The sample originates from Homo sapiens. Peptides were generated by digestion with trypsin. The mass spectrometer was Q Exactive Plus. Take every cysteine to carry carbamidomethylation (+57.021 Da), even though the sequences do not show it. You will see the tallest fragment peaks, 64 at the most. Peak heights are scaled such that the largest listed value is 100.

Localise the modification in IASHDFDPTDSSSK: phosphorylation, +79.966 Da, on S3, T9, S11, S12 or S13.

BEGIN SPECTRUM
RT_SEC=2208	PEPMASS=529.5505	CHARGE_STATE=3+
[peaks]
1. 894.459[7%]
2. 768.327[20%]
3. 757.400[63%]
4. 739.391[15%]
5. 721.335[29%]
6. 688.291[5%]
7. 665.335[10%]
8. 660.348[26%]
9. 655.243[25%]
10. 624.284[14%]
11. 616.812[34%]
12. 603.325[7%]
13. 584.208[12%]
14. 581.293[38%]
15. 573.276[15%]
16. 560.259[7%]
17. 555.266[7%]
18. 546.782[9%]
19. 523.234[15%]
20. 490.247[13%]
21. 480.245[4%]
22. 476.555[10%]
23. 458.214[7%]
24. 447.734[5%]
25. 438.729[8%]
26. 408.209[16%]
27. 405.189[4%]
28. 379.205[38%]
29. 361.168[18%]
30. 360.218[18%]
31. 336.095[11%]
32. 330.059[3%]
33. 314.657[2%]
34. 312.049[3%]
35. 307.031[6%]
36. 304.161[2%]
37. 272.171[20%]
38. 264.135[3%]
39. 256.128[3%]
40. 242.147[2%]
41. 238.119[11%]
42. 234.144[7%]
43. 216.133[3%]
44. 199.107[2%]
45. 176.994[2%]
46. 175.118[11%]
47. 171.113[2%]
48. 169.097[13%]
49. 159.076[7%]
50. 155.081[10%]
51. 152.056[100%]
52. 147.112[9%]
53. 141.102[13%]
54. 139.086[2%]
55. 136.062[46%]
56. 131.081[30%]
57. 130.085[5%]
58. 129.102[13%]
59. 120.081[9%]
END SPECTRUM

The position is S3, as in IAS[Phospho]HDFDPTDSSSK. The ion evidence from y7++ at 361.168, y6 at 624.284 and y7 at 721.335 matches a modified S3 and not a modification on T9. Compatible with y7++ at 361.168, y4 at 408.209 and y7 at 721.335: S3. Not compatible: S11. y7++ at 361.168, y4 at 408.209 and y7 at 721.335 can be explained by S3 but not by S12.

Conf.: 99%
Identified fragments: 120.081 [F immonium] | 129.102 [y1-H2O] | 130.085 [y1-NH3] | 147.112 [y1] | 216.133 [y2-H2O] | 234.144 [y2] | 361.168 [y7++] | 408.209 [y4] | 523.234 [y5] | 624.284 [y6] | 688.291 [y13-H3PO4++] | 721.335 [y7] | 768.327 [b7-H3PO4]